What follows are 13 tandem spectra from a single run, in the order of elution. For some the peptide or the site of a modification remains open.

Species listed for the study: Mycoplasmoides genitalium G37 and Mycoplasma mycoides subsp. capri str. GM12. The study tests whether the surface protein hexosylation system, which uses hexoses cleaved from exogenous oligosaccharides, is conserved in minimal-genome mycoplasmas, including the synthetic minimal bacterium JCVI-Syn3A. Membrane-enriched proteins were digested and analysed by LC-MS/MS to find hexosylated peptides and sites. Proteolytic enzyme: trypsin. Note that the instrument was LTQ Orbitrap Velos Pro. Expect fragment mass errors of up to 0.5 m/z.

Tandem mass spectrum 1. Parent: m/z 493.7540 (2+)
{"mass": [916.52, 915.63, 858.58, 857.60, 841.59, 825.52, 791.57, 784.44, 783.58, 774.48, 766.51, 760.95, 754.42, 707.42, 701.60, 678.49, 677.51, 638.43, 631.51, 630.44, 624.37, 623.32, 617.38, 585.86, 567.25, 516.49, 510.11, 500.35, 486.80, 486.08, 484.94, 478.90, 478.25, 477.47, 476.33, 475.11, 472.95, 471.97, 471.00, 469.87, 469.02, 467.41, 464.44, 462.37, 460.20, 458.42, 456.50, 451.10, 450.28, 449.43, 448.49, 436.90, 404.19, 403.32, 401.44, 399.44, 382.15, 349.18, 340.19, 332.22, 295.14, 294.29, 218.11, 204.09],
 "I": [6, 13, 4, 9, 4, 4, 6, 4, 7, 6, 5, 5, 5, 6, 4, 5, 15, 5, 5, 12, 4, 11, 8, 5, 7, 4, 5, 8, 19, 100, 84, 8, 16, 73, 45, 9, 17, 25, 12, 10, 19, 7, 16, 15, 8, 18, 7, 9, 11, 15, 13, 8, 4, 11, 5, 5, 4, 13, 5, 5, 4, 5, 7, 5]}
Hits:
  GGGNANLAQGK: probable, 95%
Explained intensity: 21%; Bonds covered: 7 of 10; Measured neutral mass: 985.493 Da
Fragment annotation:
| m/z | ion |
|---|---|
| 204.09 | y2 +GK |
| 332.22 | y3 +Q |
| 403.32 | y4 +A |
| 516.49 | y5 +L |
| 630.44 | y6 +N |
| 701.60 | y7 +A |
| 436.90 | y9²⁺ +GN |
| 783.58 | b9 |
| 340.19 | b5-NH3 |
| 567.25 | b7-NH3 |
| 638.43 | b8-NH3 |
| 766.51 | b9-NH3 |
| 484.94 | parent-H2O²⁺ |
| 404.19 | y4 M+1 |
| 631.51 | y6 M+1 |
| 784.44 | b9 M+1 |

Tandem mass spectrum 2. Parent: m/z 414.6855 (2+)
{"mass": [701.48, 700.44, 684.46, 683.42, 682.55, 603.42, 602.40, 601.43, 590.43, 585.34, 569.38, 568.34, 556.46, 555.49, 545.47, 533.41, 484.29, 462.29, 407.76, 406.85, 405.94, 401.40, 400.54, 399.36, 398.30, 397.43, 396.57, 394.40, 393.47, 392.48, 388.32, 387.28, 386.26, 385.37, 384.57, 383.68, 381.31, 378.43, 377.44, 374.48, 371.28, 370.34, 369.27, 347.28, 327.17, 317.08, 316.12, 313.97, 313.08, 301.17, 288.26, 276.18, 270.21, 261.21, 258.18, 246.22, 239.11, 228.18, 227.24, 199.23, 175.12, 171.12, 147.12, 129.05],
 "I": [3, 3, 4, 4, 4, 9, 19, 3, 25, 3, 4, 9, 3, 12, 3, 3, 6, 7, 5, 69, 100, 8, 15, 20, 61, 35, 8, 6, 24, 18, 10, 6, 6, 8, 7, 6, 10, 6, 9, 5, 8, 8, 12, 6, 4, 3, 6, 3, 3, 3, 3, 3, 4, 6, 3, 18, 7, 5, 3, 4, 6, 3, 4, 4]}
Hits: unassigned
Measured neutral mass: 827.356 Da

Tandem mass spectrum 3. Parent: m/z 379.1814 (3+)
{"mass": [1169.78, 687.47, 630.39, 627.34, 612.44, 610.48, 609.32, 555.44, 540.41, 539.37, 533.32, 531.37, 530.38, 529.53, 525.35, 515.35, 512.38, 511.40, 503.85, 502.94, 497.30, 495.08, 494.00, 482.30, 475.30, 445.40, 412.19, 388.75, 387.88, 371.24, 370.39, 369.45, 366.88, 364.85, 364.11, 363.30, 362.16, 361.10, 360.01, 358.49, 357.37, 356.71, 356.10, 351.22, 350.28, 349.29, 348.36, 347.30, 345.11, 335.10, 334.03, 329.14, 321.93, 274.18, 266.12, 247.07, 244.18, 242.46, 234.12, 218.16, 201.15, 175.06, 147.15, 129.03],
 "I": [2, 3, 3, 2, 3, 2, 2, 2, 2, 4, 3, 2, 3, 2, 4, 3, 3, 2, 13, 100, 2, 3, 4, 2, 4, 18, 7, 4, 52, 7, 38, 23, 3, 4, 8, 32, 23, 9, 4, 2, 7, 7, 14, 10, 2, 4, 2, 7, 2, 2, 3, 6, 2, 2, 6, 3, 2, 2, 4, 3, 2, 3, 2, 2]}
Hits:
  MDDIKEQEK: probable, 95%
Explained intensity: 42%; Bonds covered: 6 of 8; Measured neutral mass: 1134.522 Da
Fragment annotation:
| m/z | ion |
|---|---|
| 533.32 | y4 |
| 387.88 | y6²⁺ +IK |
| 445.40 | y7²⁺ +D |
| 502.94 | y8²⁺ +D |
| 247.07 | b2 +MD |
| 362.16 | b3 +D |
| 475.30 | b4 +I |
| 366.88 | b6²⁺ +KE |
| 129.03 | y1-H2O |
| 334.03 | a3 |

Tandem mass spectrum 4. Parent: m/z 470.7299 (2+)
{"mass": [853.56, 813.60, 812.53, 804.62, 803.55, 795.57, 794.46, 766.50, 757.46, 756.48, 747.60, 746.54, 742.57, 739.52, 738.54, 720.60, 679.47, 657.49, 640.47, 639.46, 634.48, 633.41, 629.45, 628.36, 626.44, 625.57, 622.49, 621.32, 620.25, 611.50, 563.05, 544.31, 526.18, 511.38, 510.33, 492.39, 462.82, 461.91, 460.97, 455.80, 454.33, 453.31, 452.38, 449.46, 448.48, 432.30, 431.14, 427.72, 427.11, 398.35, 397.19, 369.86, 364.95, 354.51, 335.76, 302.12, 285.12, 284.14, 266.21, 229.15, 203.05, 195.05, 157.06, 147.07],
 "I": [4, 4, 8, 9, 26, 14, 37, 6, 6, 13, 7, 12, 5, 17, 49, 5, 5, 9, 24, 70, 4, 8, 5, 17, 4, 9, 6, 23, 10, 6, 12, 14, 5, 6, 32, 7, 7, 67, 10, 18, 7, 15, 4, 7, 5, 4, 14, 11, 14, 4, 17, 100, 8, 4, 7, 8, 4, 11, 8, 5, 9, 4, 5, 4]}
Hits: no reliable match
Measured neutral mass: 939.445 Da

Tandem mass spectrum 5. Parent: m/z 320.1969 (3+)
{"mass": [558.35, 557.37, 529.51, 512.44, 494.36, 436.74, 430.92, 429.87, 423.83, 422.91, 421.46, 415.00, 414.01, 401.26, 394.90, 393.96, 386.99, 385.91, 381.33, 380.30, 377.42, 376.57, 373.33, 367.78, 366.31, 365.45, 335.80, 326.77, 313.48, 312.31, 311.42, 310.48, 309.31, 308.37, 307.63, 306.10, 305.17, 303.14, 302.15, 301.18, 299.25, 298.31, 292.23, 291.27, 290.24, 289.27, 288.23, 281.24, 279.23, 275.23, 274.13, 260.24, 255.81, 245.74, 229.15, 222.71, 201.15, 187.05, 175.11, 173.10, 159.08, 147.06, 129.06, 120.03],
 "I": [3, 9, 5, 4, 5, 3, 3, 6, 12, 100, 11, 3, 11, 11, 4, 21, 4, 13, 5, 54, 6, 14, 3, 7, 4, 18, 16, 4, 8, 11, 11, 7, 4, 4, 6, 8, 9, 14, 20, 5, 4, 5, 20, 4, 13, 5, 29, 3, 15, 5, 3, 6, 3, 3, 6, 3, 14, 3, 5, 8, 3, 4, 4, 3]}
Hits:
  MRIRNIR: unlikely, 35%
Measured neutral mass: 957.569 Da
Fragment annotation:
| m/z | ion |
|---|---|
| 175.11 | y1 +R |
| 401.26 | b3 +MRI |
| 201.15 | b3²⁺ |
| 557.37 | b4 +R |
| 279.23 | b4²⁺ |
| 288.23 | y2 or b2 |

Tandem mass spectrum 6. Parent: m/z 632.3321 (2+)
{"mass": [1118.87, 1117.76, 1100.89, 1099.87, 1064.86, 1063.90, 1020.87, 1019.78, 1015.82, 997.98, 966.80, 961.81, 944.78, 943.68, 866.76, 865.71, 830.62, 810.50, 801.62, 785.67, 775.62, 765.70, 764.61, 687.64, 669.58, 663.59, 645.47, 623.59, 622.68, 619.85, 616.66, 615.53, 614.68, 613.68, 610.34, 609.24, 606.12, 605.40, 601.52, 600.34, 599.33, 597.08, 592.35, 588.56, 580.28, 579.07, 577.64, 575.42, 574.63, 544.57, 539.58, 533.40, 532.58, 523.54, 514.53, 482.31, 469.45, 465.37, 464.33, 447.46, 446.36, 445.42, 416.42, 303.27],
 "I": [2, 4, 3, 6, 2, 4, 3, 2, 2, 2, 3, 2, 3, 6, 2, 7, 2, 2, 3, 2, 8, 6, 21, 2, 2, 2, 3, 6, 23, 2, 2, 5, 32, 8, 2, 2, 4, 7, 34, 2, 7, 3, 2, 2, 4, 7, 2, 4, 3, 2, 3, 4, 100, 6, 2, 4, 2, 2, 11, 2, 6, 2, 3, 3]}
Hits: unknown
Measured neutral mass: 1262.650 Da

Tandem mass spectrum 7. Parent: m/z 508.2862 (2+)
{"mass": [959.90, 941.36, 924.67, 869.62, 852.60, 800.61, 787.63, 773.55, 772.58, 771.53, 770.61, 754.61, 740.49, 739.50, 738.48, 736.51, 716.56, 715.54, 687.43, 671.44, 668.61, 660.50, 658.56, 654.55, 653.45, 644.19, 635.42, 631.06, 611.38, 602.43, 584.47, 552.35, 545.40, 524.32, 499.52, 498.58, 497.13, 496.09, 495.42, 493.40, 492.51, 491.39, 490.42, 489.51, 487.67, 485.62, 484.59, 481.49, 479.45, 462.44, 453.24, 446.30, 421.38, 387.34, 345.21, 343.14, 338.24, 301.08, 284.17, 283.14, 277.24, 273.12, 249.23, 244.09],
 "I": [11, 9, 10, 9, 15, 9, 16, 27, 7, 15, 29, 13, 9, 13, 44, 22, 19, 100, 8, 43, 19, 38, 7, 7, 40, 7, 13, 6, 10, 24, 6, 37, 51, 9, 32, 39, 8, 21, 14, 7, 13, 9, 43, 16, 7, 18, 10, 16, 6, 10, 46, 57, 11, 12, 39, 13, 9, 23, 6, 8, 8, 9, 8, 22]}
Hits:
  ELLDVTTPK: probable, 95%
Explained intensity: 31%; Bonds covered: 7 of 8; Measured neutral mass: 1014.558 Da
Fragment annotation:
| m/z | ion |
|---|---|
| 244.09 | y2 +PK |
| 345.21 | y3 +T |
| 446.30 | y4 +T |
| 545.40 | y5 +V |
| 660.50 | y6 +D |
| 773.55 | y7 +L |
| 387.34 | y7²⁺ |
| 671.44 | b6 |
| 869.62 | b8 +TP |
| 338.24 | b3-H2O |
| 552.35 | b5-H2O |
| 653.45 | b6-H2O |
| 654.55 | b6-H2O M+1 |

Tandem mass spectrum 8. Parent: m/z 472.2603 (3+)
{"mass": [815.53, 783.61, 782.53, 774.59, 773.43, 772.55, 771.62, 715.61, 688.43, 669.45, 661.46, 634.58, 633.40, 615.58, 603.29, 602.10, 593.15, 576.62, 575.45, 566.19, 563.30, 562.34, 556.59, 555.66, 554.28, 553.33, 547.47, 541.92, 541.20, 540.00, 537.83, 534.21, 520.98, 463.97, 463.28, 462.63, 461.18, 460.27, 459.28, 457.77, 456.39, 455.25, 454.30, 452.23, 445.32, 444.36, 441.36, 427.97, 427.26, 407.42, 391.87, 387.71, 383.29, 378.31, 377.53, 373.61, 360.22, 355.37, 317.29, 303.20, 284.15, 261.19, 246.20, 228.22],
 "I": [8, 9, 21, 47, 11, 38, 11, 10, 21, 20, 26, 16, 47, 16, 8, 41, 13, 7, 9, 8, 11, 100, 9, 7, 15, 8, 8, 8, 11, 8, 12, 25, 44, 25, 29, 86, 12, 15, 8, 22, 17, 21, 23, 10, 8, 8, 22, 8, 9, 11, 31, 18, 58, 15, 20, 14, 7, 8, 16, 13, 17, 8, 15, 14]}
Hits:
  FGHLTLIVDNTGK: likely, 65%
Measured neutral mass: 1413.759 Da
Fragment annotation:
| m/z | ion |
|---|---|
| 534.21 | y5 |
| 633.40 | y6 +V |
| 317.29 | y6²⁺ |
| 228.22 | b4²⁺ |
| 669.45 | b6 +TL |
| 782.53 | b7 +I |
| 391.87 | b7²⁺ |
| 441.36 | b8²⁺ +V |
| 427.26 | a4 |
| 783.61 | b7 M+1 |

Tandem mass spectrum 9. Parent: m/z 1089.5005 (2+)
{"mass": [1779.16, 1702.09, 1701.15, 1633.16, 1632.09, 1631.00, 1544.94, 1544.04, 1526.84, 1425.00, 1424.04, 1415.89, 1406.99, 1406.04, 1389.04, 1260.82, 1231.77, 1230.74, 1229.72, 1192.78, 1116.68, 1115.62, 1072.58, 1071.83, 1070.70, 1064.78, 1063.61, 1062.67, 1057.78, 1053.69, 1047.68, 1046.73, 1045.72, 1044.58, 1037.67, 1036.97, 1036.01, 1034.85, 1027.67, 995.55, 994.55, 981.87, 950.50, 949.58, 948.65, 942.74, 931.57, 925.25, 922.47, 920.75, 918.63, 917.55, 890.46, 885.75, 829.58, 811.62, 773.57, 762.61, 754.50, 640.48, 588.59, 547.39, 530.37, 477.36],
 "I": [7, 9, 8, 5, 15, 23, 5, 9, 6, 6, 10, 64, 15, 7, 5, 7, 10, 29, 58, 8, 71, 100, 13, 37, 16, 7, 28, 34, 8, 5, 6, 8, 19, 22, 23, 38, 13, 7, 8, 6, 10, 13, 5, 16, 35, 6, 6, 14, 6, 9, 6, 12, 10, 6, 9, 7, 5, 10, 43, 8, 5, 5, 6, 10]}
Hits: no confident match
Measured neutral mass: 2176.986 Da

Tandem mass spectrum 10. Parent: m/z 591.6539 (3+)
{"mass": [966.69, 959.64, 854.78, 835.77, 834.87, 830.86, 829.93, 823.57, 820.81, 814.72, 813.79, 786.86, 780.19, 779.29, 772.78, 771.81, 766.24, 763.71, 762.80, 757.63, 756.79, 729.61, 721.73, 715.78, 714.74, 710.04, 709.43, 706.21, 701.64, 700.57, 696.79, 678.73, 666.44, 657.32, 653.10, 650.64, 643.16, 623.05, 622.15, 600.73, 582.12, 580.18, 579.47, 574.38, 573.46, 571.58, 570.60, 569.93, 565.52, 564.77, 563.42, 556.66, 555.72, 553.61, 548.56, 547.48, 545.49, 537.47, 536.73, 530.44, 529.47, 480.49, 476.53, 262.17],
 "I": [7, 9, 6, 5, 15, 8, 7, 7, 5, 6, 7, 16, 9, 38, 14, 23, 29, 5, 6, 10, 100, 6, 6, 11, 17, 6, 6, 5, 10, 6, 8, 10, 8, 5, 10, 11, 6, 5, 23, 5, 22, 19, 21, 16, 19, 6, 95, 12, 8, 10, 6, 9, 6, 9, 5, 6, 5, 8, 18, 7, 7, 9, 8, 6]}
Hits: no reliable match
Measured neutral mass: 1771.940 Da

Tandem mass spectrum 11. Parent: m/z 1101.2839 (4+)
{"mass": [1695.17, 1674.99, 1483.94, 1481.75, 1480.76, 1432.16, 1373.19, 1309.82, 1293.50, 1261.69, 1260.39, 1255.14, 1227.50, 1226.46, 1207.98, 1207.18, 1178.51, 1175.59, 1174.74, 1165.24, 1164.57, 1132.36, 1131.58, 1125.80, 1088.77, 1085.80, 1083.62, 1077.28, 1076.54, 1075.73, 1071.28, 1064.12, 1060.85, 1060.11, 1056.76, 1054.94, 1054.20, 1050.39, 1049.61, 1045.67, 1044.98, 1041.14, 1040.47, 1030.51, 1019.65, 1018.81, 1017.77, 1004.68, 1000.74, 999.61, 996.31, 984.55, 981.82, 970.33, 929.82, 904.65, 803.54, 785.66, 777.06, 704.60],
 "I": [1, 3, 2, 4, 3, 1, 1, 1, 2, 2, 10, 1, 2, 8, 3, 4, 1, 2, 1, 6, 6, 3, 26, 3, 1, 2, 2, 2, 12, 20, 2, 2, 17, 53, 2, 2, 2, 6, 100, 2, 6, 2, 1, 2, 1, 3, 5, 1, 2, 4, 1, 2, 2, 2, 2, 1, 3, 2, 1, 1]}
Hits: unknown
Measured neutral mass: 4401.106 Da

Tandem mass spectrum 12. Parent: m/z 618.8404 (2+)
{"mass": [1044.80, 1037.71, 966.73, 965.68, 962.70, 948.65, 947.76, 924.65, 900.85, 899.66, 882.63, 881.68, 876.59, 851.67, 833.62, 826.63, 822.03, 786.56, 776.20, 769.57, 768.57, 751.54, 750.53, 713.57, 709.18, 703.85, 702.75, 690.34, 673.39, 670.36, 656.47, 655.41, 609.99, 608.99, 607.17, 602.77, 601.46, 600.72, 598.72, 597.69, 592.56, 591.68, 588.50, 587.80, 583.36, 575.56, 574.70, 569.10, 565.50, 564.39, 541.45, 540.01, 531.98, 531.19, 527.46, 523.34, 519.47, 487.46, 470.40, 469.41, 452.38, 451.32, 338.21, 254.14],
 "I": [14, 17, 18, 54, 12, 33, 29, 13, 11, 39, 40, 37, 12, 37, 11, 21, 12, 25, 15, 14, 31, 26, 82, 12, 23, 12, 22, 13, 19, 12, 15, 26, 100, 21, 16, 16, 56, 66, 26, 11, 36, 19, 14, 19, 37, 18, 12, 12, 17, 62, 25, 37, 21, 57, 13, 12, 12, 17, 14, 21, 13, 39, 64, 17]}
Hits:
  KQVMEGILYR: possible, 40%
Measured neutral mass: 1235.666 Da
Fragment annotation:
| m/z | ion |
|---|---|
| 338.21 | y2 +YR |
| 451.32 | y3 +L |
| 564.39 | y4 +I |
| 750.53 | y6 +EG |
| 881.68 | y7 +M |
| 487.46 | b4 |
| 673.39 | b6 +EG |
| 786.56 | b7 +I |
| 899.66 | b8 +L |
| 469.41 | b4-H2O |
| 655.41 | b6-H2O |
| 768.57 | b7-H2O |
| 609.99 | parent-H2O²⁺ |
| 452.38 | y3 M+1 |
| 565.50 | y4 M+1 |
| 751.54 | y6 M+1 |
| 769.57 | b7-H2O M+1 |
| 900.85 | b8 M+1 |

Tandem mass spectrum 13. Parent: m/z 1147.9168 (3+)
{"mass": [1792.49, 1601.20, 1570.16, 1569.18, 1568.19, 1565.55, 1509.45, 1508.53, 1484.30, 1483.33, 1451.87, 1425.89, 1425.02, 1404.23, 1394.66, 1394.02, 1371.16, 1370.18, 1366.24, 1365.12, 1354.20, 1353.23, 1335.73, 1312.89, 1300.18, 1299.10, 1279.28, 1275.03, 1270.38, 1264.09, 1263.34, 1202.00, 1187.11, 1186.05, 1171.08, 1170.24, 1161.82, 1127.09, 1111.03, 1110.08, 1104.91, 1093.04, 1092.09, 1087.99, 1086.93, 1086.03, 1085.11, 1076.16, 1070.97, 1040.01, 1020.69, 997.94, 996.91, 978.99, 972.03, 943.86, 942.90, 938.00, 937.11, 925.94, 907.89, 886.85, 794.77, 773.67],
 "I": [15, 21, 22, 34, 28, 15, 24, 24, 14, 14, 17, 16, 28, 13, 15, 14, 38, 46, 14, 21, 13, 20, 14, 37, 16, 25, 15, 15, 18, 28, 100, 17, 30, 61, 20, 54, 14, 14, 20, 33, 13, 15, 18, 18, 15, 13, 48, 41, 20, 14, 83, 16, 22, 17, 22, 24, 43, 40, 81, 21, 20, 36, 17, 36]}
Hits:
  EIALNDYVWGIEPHQQAIYDTVISQQAALR: unlikely, 25%
Measured neutral mass: 3440.729 Da
Fragment annotation:
| m/z | ion |
|---|---|
| 773.67 | y7 |
| 1394.02 | y24²⁺ |
| 1508.53 | y26²⁺ +ND |
| 1040.01 | b18²⁺ |